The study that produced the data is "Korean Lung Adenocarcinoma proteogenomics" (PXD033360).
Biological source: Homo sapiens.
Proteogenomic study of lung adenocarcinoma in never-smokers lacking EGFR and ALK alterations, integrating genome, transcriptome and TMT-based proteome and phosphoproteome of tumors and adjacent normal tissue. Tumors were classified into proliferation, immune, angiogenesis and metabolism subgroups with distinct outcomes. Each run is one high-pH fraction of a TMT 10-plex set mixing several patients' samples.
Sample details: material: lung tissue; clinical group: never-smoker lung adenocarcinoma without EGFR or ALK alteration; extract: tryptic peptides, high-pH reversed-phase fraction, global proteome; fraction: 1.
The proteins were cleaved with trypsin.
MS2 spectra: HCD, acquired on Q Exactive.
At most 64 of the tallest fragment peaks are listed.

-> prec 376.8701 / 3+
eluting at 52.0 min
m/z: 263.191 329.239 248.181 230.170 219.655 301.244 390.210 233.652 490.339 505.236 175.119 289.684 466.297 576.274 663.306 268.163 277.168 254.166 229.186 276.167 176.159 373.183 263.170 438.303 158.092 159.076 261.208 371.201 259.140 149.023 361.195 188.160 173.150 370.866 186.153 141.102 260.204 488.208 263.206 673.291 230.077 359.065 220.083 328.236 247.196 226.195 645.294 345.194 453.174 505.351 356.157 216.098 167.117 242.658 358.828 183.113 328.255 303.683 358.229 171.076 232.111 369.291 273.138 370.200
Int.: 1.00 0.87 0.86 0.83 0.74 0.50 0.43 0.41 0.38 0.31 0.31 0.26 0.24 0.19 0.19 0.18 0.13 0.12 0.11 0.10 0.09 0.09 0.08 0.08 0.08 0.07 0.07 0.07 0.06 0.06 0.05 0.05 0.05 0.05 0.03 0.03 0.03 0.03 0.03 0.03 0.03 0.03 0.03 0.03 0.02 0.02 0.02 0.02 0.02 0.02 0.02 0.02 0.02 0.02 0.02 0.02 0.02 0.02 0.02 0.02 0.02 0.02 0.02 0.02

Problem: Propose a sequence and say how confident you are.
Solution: [TMT6plex]-VHSADNTR - 99%

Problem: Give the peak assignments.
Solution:
m/z 329.24: b1+
m/z 230.17: whole tag
m/z 301.24: a1+
m/z 390.21: y3+
m/z 233.65: b2++
m/z 505.24: y4+
m/z 175.12: y1+
m/z 466.30: b2+
m/z 576.27: y5+
m/z 663.31: y6+
m/z 268.16: b3-H2O++
m/z 277.17: b3++
m/z 276.17: y2+
m/z 373.18: y3-NH3+
m/z 438.30: a2+
m/z 158.09: y1-NH3+
m/z 159.08: int SA
m/z 371.20: p-H2O+++ iso1
m/z 259.14: y2-NH3+
m/z 361.20: b5-H2O++
m/z 370.87: p-H2O+++
m/z 488.21: y4-NH3+
m/z 230.08: int DN
m/z 645.29: y6-H2O+
m/z 216.10: int NT
m/z 303.68: b4-H2O++
m/z 370.20: b5++

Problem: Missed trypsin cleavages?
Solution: It has none.